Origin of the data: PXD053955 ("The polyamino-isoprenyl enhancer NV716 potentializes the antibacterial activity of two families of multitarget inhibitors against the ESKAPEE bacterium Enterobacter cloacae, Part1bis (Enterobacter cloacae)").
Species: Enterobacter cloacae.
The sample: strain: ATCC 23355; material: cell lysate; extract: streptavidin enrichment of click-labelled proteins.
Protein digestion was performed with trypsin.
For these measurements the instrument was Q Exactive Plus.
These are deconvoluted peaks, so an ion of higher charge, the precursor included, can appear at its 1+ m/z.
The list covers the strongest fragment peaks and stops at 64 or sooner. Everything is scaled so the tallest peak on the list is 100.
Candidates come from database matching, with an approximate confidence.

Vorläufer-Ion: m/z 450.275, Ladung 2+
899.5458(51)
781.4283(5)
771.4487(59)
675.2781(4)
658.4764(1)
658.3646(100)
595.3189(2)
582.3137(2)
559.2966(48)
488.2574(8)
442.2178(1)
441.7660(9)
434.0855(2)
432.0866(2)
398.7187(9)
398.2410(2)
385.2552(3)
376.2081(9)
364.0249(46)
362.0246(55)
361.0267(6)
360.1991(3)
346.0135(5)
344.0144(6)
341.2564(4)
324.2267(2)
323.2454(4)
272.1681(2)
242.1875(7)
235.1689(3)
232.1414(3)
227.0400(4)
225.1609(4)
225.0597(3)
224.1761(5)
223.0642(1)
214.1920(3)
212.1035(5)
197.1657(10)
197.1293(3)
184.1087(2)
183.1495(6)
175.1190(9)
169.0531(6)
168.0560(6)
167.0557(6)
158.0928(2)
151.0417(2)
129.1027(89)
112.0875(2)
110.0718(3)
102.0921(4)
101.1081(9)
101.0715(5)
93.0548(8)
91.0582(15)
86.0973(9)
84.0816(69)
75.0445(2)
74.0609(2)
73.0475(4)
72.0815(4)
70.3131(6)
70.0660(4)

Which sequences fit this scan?
KLVAQQGR
Match confidence: very strong

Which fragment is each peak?
immonium V (72.0815); immonium K-NH3 (84.0816); immonium L/I (86.0973); immonium Q (101.0715); a(1) (101.1081); immonium R-NH3 (112.0875); y(1)-NH3 (158.0928); y(1) (175.1190); a(2) (214.1920); b(2)-H2O (224.1761); b(2)-NH3 (225.1609); y(2) (232.1414); b(2) (242.1875); b(3)-H2O (323.2454); b(3)-NH3 (324.2267); b(3) (341.2564); y(3) (360.1991); precursor-NH3^2 (441.7660); y(4) (488.2574); y(5) (559.2966); y(6) (658.3646); y(7) (771.4487); precursor (899.5458)

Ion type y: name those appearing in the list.
y1, y2, y3, y4, y5, y6 and y7.

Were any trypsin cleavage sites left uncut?
1 found, after K1.

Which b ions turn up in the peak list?
b2 and b3.

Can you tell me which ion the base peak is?
The annotation at m/z 658.3646 is y(6), which stands for the last 6 residues (VAQQGR), charge 1+.